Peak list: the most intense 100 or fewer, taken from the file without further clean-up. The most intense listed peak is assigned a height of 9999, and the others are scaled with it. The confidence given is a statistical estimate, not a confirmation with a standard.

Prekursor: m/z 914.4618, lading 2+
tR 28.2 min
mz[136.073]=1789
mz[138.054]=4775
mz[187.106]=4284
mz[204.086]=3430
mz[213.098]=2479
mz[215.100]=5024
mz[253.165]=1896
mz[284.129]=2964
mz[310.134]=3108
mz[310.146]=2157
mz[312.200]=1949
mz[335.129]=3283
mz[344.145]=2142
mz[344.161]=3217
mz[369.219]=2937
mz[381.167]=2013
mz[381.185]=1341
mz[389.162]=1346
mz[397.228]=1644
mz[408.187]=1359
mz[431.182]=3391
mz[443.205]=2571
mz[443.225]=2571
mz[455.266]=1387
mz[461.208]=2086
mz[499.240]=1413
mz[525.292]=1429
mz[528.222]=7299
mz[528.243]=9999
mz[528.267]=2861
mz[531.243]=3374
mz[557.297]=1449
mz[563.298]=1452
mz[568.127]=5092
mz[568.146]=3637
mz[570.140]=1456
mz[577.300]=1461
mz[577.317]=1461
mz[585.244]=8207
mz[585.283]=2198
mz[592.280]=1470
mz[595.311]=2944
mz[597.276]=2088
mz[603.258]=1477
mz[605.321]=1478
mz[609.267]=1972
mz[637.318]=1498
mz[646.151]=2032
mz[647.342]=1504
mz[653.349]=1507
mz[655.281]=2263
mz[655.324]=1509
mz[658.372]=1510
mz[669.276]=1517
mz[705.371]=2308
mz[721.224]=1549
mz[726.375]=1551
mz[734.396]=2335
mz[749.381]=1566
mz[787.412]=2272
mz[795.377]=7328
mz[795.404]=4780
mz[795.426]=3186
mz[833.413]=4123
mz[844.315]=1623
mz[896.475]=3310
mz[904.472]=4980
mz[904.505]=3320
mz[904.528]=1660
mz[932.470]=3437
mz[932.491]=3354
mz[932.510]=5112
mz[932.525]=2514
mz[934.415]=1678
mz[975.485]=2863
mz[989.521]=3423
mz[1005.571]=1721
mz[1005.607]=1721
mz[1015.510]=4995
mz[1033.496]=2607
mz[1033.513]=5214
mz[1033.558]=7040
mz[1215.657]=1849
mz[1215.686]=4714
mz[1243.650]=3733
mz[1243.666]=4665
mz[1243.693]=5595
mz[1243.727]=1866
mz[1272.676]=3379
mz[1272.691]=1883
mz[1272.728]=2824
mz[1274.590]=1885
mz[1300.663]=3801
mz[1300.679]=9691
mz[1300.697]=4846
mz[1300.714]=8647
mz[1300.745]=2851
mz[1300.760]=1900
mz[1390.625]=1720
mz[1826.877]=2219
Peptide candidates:
1. DVEVYRAVTPLGPPDAE, 99%
Calculated mass: 1826.9050 Da
Cleavages seen: 9 of 16
Protein match: HLA class II histocompatibility antigen, DQ beta 1 chain (HLA-DQB1, P01920)
Protein positions: 75-91
Measured neutral mass: 1826.909 Da
Order not fixed by the main ion series: D1-V2, Y5-A7, P10-L11, P14-E17
Interpreted peaks:
m/z 585.24: y6
m/z 795.38: y8
m/z 528.22: y5
m/z 1033.51: b9
m/z 215.10: b2
m/z 1015.51: b9-H2O
m/z 1300.70: b12
m/z 1243.67: b11
m/z 187.11: a2
m/z 833.41: b7
m/z 431.18: y4
m/z 932.49: b8
m/z 443.21: b4
m/z 344.15: b3
m/z 1272.69: a12
m/z 1215.66: a11
m/z 136.07: Imm-Y

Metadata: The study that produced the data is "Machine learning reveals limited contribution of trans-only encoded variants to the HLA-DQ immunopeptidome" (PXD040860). Organism of origin: Homo sapiens. Experimental condition: run type: fraction series; strain: IHW09043; material: HLA-homozygous B lymphoblastoid cells; medium: RPMI with 15% fetal bovine serum and sodium pyruvate; extract: HLA-DQ-bound peptides (SPVL3 antibody affinity eluate); fraction: RP-HPLC fraction 21. Digestion: none; peptides measured without protease treatment. The instrument used was TripleTOF 5600.